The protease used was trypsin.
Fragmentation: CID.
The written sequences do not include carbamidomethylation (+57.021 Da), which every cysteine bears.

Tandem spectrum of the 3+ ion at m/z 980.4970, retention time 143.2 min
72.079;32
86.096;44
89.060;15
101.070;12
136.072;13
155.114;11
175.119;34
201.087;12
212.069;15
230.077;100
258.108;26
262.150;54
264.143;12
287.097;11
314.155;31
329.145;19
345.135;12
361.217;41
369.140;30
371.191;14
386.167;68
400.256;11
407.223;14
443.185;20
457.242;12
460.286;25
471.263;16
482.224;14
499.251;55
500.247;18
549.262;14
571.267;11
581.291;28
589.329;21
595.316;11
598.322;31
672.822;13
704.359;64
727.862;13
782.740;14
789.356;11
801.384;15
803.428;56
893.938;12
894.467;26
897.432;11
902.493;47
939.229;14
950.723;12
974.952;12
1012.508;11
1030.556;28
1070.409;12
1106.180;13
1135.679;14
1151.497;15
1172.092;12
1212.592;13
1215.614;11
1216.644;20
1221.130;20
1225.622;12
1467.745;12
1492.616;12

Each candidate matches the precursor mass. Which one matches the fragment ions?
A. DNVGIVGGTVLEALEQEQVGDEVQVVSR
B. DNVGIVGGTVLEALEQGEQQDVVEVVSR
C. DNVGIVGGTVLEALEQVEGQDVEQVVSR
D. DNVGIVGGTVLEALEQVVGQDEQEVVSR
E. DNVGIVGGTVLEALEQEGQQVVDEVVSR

DNVGIVGGTVLEALEQEGQQVVDEVVSR, labeled E. Looking at matched b and y ions, we get 14 for A, 16 for B, 13 for C, 14 for D and 19 for E.

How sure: strong, 90%
Fragment annotation:
72.079 → immonium V
86.096 → immonium L/I
101.070 → immonium Q
175.119 → y1
201.087 → internal-EA
212.069 → b2-H2O
230.077 → b2
258.108 → internal-EQ
262.150 → y2
329.145 → b3
361.217 → y3
369.140 → b4-NH3
371.191 → internal-LEQ
386.167 → b4
443.185 → internal-QEGQ
460.286 → y4
482.224 → b5-NH3
499.251 → b5
581.291 → b6-NH3
589.329 → y5
598.322 → b6
704.359 → y6
727.862 → y13-H2O++
801.384 → y14++
803.428 → y7
894.467 → b10-H2O
902.493 → y8
1030.556 → y9
1215.614 → y11
1221.130 → y23++
1225.622 → b13
1467.745 → b15